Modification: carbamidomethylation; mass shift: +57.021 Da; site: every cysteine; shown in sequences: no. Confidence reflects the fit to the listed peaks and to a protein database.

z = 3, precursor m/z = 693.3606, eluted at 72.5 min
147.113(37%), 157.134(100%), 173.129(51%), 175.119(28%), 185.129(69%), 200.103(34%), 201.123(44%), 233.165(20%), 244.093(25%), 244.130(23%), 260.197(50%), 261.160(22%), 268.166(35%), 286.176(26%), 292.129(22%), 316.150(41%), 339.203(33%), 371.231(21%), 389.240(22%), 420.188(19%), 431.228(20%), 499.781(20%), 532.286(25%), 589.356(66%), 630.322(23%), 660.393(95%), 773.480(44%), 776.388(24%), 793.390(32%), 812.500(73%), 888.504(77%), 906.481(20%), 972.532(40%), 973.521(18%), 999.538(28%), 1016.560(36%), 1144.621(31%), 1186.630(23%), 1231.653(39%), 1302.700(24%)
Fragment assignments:
147.113,y1
157.134,a2
173.129,int. SL-CO
185.129,b2
200.103,int. QA
201.123,int. SL
244.093,int. QD
244.130,int. TAA
260.197,y2
268.166,b3-H2O
286.176,b3
292.129,int. YQ
339.203,b4-H2O
371.231,y3-H2O
389.240,y3
420.188,int. AGYQ
499.781,y9-H2O^2
589.356,y5
630.322,b7-H2O
660.393,y6
773.480,y7
776.388,b8
888.504,y8
999.538,y9-NH3
1016.560,y9
1144.621,y11
1231.653,y12
1302.700,y13
Assignment: ALTAAGYQASGAQDLASLELK
Match confidence: 90%
Mods: none; Monoisotopic mass: 2077.0691 Da; Precursor error: -4.4 ppm; Bond coverage: 13 of 20; Taxon: Myxococcus xanthus; Measured neutral mass: 2077.060 Da; Order not fixed by the main ion series: A1-L2, A4-Q8, G11-A12, S17-L18

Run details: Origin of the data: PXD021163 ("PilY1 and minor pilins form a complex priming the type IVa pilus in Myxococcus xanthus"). The sample material stems from Myxococcus xanthus DK 1622. Conditions of this sample: strain: DK1622 derivative. The peptides come from proteins digested with trypsin. Instrument: Q Exactive.